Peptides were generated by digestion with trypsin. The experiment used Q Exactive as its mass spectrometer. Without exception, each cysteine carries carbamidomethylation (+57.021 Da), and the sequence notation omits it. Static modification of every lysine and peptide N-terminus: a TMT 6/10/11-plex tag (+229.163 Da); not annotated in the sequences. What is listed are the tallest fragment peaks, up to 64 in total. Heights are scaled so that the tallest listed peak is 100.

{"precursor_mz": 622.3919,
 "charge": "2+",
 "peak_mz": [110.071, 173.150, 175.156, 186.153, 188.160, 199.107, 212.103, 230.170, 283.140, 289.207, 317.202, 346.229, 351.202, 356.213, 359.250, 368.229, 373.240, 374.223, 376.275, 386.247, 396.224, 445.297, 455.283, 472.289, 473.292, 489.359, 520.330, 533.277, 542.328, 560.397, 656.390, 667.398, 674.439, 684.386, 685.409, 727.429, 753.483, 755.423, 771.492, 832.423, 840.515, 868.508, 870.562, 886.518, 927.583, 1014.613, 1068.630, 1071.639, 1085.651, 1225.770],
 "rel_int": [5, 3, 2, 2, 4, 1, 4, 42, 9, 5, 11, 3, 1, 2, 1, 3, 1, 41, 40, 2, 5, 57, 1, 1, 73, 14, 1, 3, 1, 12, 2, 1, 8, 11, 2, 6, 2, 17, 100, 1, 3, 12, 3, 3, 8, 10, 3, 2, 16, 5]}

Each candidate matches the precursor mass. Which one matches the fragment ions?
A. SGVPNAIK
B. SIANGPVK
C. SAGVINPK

Best fit: A
Looking at matched b and y ions, we get 14 for A, 4 for B and 4 for C.

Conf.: almost certain
Ions assigned: 771.49 y(5), 473.29 b(3), 445.30 a(3), 230.17 cleaved tag, 374.22 b(2), 376.28 y(1), 755.42 b(6), 489.36 y(2), 560.40 y(3), 868.51 b(7), 684.39 b(5), 317.20 b(1), 283.14 internal PNA, 927.58 y(7), 674.44 y(4), 727.43 a(6), 396.22 internal PNAI, 289.21 a(1), 212.10 internal PN, 870.56 y(6), 840.52 a(7), 346.23 a(2), 356.21 b(2)-H2O, 386.25 y(5)++, 656.39 a(5), 359.25 y(1)-NH3, 455.28 b(3)-H2O